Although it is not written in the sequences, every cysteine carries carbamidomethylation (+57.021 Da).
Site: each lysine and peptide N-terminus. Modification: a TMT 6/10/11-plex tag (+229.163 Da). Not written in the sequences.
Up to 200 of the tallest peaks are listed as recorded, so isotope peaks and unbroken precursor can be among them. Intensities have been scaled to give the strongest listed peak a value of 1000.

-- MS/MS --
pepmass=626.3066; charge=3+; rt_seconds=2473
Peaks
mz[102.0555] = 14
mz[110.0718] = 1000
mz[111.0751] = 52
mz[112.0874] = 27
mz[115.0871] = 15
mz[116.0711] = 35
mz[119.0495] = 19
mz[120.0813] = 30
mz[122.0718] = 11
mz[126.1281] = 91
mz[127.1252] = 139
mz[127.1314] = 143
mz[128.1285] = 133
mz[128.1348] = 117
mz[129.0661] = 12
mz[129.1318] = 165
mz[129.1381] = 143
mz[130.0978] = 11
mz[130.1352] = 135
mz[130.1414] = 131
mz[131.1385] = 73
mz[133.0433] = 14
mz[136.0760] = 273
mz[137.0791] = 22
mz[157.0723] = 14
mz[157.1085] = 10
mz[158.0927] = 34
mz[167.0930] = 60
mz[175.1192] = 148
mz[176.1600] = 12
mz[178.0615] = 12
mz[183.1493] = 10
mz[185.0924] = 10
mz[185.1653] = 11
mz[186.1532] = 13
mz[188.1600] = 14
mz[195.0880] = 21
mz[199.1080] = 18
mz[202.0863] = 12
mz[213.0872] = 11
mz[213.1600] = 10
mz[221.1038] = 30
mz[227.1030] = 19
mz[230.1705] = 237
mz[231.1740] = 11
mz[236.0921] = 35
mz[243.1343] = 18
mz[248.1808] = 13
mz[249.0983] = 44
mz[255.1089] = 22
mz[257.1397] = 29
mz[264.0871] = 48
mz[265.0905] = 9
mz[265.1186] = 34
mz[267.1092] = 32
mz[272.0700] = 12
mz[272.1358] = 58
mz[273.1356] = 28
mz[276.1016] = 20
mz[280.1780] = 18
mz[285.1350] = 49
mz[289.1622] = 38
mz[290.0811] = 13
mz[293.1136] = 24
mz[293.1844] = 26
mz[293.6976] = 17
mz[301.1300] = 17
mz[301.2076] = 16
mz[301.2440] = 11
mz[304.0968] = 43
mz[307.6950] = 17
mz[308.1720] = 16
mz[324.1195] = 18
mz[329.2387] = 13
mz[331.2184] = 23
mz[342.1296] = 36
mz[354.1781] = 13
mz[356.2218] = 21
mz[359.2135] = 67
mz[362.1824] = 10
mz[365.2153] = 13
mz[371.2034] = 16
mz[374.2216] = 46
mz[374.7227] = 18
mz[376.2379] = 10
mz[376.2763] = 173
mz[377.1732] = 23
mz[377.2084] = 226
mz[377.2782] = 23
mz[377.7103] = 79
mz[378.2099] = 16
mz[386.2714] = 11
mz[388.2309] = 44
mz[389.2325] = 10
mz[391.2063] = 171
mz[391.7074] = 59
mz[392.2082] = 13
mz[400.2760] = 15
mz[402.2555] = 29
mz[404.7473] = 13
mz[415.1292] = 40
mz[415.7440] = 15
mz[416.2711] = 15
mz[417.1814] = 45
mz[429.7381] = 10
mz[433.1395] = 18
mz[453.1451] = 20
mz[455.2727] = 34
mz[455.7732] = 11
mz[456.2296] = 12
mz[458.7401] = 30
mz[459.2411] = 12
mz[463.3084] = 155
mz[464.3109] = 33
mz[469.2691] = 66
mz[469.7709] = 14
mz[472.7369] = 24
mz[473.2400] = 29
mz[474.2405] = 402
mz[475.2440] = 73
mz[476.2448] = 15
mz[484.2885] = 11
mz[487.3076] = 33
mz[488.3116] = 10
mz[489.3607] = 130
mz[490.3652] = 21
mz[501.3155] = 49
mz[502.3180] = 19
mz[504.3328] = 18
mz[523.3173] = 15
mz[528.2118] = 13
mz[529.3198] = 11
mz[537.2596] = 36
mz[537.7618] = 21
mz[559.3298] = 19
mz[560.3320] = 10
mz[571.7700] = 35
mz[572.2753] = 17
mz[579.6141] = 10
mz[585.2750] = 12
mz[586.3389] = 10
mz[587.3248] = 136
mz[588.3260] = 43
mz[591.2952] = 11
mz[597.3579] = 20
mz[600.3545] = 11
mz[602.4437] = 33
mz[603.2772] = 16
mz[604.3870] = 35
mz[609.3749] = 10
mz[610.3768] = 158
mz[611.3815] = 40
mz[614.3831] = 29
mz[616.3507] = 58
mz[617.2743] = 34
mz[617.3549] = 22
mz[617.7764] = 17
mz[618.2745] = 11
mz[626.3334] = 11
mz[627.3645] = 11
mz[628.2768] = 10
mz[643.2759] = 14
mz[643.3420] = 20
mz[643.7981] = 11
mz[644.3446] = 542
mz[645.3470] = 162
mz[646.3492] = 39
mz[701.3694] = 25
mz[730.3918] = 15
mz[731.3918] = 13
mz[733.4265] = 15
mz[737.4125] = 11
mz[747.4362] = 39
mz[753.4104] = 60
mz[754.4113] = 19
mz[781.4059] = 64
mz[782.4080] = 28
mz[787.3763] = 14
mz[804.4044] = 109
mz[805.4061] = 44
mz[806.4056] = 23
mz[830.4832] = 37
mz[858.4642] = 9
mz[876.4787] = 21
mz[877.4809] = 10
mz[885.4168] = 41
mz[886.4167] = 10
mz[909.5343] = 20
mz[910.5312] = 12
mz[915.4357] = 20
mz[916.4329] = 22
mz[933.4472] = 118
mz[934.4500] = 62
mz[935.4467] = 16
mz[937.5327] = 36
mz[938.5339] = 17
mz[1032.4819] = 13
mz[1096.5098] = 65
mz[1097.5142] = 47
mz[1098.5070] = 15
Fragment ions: 175.1192 y(1), 289.1622 y(2), 388.2309 y(3), 501.3155 y(4), 804.4044 y(6), 933.4472 y(7), 1096.5098 y(8), 359.2135 b(1), 474.2405 b(2), 587.3248 b(3), 644.3446 b(4), 781.4059 b(5), 391.2063 b(5)^2, 472.7369 b(6)^2, 537.2596 b(7)^2, 617.2743 b(8)^2, 157.1085 y(1)-18, 158.0927 y(1)-17, 272.1358 y(2)-17, 371.2034 y(3)-17, 484.2885 y(4)-17, 787.3763 y(6)-17, 915.4357 y(7)-18, 456.2296 b(2)-18, 331.2184 a(1), 559.3298 a(3), 616.3507 a(4), 753.4104 a(5), 167.0930 int(GH-28), 185.1653 int(LV-28), 195.0880 int(GH), 213.1600 int(LV), 265.1186 int(YE-28), 272.0700 int(EC-18), 273.1356 int(HY-28), 276.1016 int(CE[Methyl]-28), 290.0811 int(EC), 293.1136 int(YE), 301.1300 int(HY), 304.0968 int(CE[Methyl]), 308.1720 int(LGH), 415.1292 int(ECE[Methyl]-18), 417.1814 int(CE[Methyl]L), 433.1395 int(ECE[Methyl]), 453.1451 int(YEC), 102.0555 immonium E, 110.0718 immonium H, 112.0874 immonium R-17, 133.0433 immonium C(cam), 136.0760 immonium Y, 230.1705 cleaved tag, 126.1281 reporter, 127.1252 reporter, 127.1314 reporter, 128.1285 reporter, 128.1348 reporter, 129.1318 reporter, 129.1381 reporter, 130.1352 reporter, 130.1414 reporter, 131.1385 reporter, 111.0751 immonium H+i, 137.0791 immonium Y+i, 231.1740 cleaved tag+i, 389.2325 y(3)+i, 391.7074 b(5)^2+i, 392.2082 b(5)^2+2i, 473.2400 b(6)^2+i, 475.2440 b(2)+i, 476.2448 b(2)+2i, 502.3180 y(4)+i, 537.7618 b(7)^2+i, 560.3320 a(3)+i, 588.3260 b(3)+i, 617.3549 a(4)+i, 617.7764 b(8)^2+i, 618.2745 b(8)^2+2i, 645.3470 b(4)+i, 646.3492 b(4)+2i, 754.4113 a(5)+i, 782.4080 b(5)+i, 805.4061 y(6)+i, 806.4056 y(6)+2i, 916.4329 y(7)-18+i, 934.4500 y(7)+i, 935.4467 y(7)+2i, 1097.5142 y(8)+i
Peptide call: EDLGHYECE[Methyl]LVNR (90%)
Monoisotopic mass: 1875.8988 Da; Precursor mass error: -0.4 ppm; Explained intensity: 68%; Protein: Obscurin (Obscn, A2AAJ9); Protein positions: 7124-7136; Precursor neutral mass: 1875.898 Da; Order not fixed by the main ion series: none

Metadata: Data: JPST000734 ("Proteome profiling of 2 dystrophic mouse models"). Species: Mus musculus. The peptides result from digestion with trypsin. Instrument: Q Exactive, HCD.